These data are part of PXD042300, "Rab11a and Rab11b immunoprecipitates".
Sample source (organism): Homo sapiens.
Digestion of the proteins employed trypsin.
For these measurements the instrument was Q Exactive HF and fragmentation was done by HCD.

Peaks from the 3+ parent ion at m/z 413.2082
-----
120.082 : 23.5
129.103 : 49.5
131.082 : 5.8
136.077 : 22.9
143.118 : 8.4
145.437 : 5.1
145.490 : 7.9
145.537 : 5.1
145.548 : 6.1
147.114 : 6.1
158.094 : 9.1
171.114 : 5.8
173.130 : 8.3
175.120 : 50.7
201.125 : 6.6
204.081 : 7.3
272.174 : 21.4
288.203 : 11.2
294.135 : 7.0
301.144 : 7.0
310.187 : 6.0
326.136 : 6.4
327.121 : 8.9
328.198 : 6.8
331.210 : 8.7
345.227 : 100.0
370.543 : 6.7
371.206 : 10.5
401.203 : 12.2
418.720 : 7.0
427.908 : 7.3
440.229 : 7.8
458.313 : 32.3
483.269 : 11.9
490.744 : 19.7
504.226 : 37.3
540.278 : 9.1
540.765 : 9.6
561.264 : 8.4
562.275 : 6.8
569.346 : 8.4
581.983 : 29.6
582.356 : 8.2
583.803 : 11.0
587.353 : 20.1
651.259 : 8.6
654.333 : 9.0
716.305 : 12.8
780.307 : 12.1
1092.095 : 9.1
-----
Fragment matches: 345.23: y3, 175.12: y1, 504.23: b4, 458.31: y4, 587.35: y5, 716.31: b6-CH4SO, 780.31: b6, 288.20: y2, 158.09: y1-NH3, 651.26: b5, 143.12: int LG-CO, 569.35: y5-H2O, 440.23: b4-CH4SO, 328.20: y3-NH3, 326.14: b5++, 171.11: int LG
Leading candidate: M(+15.99)RAEM(+15.99)ELGLR
Chance of being right: 99%
Close rivals: nothing close
Formula: C49H88N16O17S2
Error: +5.9 ppm
Intensity explained: 46%
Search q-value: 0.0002
Protein: Hexokinase-1 (HK1, P19367)
Species: Homo sapiens
Neutral mass: 1236.603 Da
Residues the ladder does not order: M1-E4